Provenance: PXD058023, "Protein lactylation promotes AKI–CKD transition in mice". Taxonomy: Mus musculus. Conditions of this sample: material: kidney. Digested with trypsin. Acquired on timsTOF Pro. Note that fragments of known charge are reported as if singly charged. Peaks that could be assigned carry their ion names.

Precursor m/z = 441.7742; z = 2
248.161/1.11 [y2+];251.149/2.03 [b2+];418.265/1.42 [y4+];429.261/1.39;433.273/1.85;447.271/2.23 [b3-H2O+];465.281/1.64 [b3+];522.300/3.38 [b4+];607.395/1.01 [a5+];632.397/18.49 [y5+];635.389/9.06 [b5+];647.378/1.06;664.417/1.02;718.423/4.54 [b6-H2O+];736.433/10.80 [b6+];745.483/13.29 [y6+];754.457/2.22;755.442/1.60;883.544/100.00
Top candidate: HIK(+86.04)GITK (0.90)
Elemental formula: C40H71N11O11
Calculated monoisotopic mass: 881.5335 Da
Precursor error: +0.4 ppm
Share of listed intensity explained: 39%
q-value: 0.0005
Organism: Mus musculus
Order not fixed by the main ion series: none